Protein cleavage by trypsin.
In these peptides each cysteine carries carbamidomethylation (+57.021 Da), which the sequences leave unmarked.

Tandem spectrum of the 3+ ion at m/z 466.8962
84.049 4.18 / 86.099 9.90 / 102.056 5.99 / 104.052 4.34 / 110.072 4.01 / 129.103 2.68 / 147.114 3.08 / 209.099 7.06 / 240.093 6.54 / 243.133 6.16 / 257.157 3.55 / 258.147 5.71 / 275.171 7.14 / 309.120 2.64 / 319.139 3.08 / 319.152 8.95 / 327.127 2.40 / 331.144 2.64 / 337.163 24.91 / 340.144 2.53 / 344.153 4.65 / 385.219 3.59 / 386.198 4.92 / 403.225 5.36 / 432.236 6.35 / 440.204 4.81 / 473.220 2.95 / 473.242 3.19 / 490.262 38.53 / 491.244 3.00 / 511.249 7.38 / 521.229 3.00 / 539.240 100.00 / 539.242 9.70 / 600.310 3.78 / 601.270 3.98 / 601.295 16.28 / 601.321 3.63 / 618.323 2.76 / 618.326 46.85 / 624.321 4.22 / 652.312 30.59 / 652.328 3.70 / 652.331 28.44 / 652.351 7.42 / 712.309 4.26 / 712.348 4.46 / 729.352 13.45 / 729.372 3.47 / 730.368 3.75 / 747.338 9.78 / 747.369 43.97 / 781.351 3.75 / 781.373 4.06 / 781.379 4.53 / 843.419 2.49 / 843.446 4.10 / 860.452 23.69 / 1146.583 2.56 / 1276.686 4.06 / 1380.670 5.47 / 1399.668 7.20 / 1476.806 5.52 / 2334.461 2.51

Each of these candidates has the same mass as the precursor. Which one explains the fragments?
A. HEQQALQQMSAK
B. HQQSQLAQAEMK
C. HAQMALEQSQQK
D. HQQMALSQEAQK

C

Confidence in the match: high
Fragment assignments: y1 147.114, y2 275.171, y3 403.225, y4 490.262, y5 618.323, y6 747.369, y7 860.452, b2 209.099, b3 337.163, b5 539.240, b6 652.328, b7 781.373, y1-H2O 129.103, y2-H2O 257.157, y2-NH3 258.147, y3-H2O 385.219, y3-NH3 386.198, y4-NH3 473.242, y5-H2O 600.310, y5-NH3 601.295, y6-H2O 729.352, y7-NH3 843.419, b3-H2O 319.152, b5-H2O 521.229, a5 511.249, int(LE) 243.133, int(AQM) 331.144, int(QSQ) 344.153, Imm-L/I 86.099, Imm-E 102.056, Imm-M 104.052, Imm-H 110.072